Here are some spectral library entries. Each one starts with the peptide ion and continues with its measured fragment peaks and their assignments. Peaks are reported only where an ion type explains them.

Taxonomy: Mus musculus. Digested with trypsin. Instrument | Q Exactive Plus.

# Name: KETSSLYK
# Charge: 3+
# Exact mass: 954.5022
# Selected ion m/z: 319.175
mass/charge,I(rel),assignment
74.061,6,y1 2+
84.045,5,immonium E-H2O
84.081,84,immonium K-NH3
86.097,100,immonium L/I
101.108,7,a1
129.102,62,y1-H2O
130.087,28,y1-NH3
136.076,41,immonium Y
147.113,56,y1
173.129,12,internal SL-CO
201.123,4,internal SL
240.135,9,b2-H2O
241.118,4,b2-NH3
258.145,8,b2
292.166,8,y2-H2O
293.148,2,y2-NH3
310.176,58,y2
341.182,4,b3-H2O
342.164,4,b3-NH3
359.191,8,b3
423.260,11,y3
428.213,9,b4-H2O
446.224,4,b4
510.292,9,y4
515.245,6,b5-H2O
533.254,6,b5
END
Match probability: 0.99

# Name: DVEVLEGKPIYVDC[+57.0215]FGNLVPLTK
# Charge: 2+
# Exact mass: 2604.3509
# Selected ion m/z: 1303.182
mass/charge,I(rel),assignment
183.149,6,internal PI-CO
186.123,9,internal GK
187.108,9,a2
211.144,7,internal PI
213.159,2,internal VL
215.102,12,b2
229.118,5,internal VE
230.148,4,y2-H2O
243.133,2,internal LE
248.160,19,y2
297.156,3,internal EGK-H2O
312.191,10,internal PLT
315.166,2,internal EGK
328.188,2,internal VEV
342.202,3,internal EVL
344.145,44,b3
361.244,3,y3
374.206,2,internal PIY
428.249,6,internal LEGK
440.285,5,y4-H2O
443.213,41,b4
458.296,100,y4
471.248,2,internal EVLE
556.296,17,b5
557.372,9,y5
685.336,11,b6
742.359,7,b7
841.513,2,y8
870.458,2,b8
967.515,2,b9
1080.601,3,b10
1148.612,5,y10
1243.657,2,b11
1263.628,2,y11
1342.720,3,b12
1362.710,3,y12
1457.758,2,b13
1525.759,5,y13
1526.774,6,y13 isotope
1718.890,3,y15-NH3
1735.911,32,y15
1921.036,3,y17
2148.094,9,b19
END
Match probability: 0.99